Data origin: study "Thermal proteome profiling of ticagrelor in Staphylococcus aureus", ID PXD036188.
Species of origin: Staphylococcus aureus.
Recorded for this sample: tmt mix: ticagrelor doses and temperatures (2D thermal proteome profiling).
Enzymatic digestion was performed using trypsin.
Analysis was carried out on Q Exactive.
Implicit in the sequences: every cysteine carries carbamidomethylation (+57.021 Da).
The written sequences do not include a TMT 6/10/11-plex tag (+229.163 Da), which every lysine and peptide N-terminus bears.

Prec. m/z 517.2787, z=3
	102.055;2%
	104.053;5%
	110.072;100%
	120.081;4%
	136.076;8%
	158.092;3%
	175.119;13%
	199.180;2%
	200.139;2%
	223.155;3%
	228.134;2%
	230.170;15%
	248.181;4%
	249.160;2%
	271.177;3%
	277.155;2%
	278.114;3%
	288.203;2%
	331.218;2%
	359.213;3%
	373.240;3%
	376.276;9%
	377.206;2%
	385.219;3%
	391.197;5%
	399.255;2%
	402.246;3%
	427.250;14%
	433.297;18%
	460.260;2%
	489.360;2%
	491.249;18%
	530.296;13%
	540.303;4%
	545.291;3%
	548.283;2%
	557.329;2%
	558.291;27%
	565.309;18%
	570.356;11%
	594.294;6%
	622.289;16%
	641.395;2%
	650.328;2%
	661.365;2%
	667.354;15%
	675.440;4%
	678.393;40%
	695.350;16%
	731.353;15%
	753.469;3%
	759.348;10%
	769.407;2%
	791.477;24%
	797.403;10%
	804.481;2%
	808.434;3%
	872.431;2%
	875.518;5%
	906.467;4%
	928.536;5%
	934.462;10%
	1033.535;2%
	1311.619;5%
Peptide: M(+15.99)NMHILYNLR
Certainty: almost certain, 99%
Monoisotopic mass: 1548.8108 Da | Error: +2.2 ppm | Explained intensity: 74% | Neutral mass: 1548.814 Da | Order not fixed by the main ion series: none
Annotated peaks:
	102.055;2% unassigned
	104.053;5% imm(M)
	110.072;100% imm(H)
	120.081;4% unassigned
	136.076;8% imm(Y)
	158.092;3% y1-NH3
	175.119;13% y1
	199.180;2% unassigned
	200.139;2% int. NL-CO
	223.155;3% unassigned
	228.134;2% int. NL
	230.170;15% tag ion
	248.181;4% unassigned
	249.160;2% int. LY-CO
	271.177;3% y2-NH3
	277.155;2% int. LY
	278.114;3% int. YN
	288.203;2% y2
	331.218;2% unassigned
	359.213;3% unassigned
	373.240;3% unassigned
	376.276;9% unassigned
	377.206;2% b1
	385.219;3% y3-NH3
	391.197;5% int. LYN
	399.255;2% unassigned
	402.246;3% y3
	427.250;14% b2-CH4SO
	433.297;18% unassigned
	460.260;2% unassigned
	489.360;2% unassigned
	491.249;18% b2
	530.296;13% y8^2
	540.303;4% unassigned
	545.291;3% unassigned
	548.283;2% y4-NH3
	557.329;2% unassigned
	558.291;27% b3-CH4SO
	565.309;18% y4
	570.356;11% unassigned
	594.294;6% a3
	622.289;16% b3
	641.395;2% unassigned
	650.328;2% unassigned
	661.365;2% y5-NH3
	667.354;15% unassigned
	675.440;4% unassigned
	678.393;40% y5
	695.350;16% b4-CH4SO
	731.353;15% a4
	753.469;3% unassigned
	759.348;10% b4
	769.407;2% unassigned
	791.477;24% y6
	797.403;10% unassigned
	804.481;2% unassigned
	808.434;3% b5-CH4SO
	872.431;2% b5
	875.518;5% unassigned
	906.467;4% unassigned
	928.536;5% y7
	934.462;10% unassigned
	1033.535;2% unassigned
	1311.619;5% unassigned